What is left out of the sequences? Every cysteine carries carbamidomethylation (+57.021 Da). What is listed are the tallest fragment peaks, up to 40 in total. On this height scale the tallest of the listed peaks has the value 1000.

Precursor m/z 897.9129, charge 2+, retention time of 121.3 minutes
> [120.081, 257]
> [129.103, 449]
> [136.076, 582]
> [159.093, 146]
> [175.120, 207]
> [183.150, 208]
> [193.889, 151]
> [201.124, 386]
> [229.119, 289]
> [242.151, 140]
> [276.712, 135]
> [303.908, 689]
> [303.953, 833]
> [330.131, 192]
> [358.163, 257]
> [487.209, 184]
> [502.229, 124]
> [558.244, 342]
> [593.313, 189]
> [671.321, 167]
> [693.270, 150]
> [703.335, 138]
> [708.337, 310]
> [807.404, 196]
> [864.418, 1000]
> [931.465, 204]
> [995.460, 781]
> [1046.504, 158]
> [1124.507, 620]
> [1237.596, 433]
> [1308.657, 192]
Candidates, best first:
- DLEEALEMGVDW(diox)SLR (confidence 0.85)
Modified residues: dioxidation on W12; Elemental formula: C76H119N19O29S; Calculated mass: 1793.8142 Da; Bonds covered: 11 of 14; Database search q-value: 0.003; Protein match: RNA-splicing ligase RtcB homolog (Rtcb, Q99LF4); Location: 167-181; Precursor neutral mass: 1793.811 Da; Order not fixed by the main ion series: D1-L2, W12-L14
Peak annotations: [(175.12, "y1"), (593.31, "y4"), (708.34, "y5"), (807.40, "y6"), (864.42, "y7"), (995.46, "y8"), (1124.51, "y9"), (1237.60, "y10"), (1308.66, "y11"), (229.12, "b2"), (358.16, "b3"), (487.21, "b4"), (558.24, "b5"), (671.32, "b6"), (201.12, "a2"), (330.13, "internal EEA"), (159.09, "immonium W")]

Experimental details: Material from Mus musculus was analysed. Sample conditions: genotype: wild type; health: healthy. Proteins were proteolysed with trypsin. Measured on Q Exactive HF-X (HCD).